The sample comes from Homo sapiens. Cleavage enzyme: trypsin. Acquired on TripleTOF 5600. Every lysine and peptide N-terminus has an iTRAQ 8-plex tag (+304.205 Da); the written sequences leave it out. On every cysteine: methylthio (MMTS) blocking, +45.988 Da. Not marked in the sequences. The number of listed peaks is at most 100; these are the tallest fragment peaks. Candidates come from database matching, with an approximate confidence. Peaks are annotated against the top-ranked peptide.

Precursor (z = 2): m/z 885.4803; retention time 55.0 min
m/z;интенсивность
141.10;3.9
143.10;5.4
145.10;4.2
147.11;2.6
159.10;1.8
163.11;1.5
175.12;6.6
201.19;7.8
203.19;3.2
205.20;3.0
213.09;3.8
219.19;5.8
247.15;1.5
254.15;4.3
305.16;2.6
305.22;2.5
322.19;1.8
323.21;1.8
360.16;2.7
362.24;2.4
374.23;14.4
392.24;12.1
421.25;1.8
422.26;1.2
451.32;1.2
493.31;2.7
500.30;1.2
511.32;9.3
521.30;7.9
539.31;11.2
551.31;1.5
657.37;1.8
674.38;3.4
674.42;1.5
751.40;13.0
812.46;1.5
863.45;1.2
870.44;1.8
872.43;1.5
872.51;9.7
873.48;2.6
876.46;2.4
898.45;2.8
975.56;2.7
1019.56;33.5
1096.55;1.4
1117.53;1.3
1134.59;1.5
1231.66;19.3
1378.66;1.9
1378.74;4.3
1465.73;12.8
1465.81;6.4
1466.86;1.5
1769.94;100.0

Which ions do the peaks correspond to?
175.12 y_1+ +R, 322.19 y_2+ +F, 421.25 y_3+ +V, 674.38 y_6+ +PGV, 872.51 y_8+ +PT, 1019.56 y_9+ +F, 1134.59 y_10+ +D, 1231.66 y_11+ +P, 1378.74 y_12+ +F, 392.24 b_1+ +S, 539.31 b_2+ +F, 751.40 b_4+ +PD, 898.45 b_5+ +F, 1096.55 b_7+ +PT, 305.16 y_2-NH3+, 657.37 y_6-NH3+, 521.30 b_2-H2O+, 511.32 a_2+, 876.46 parent-H2O++, 1769.94 parent+, 551.31 int. PTPGVV

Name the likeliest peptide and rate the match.
SFPDFPTPGVVFR (confidence 0.99)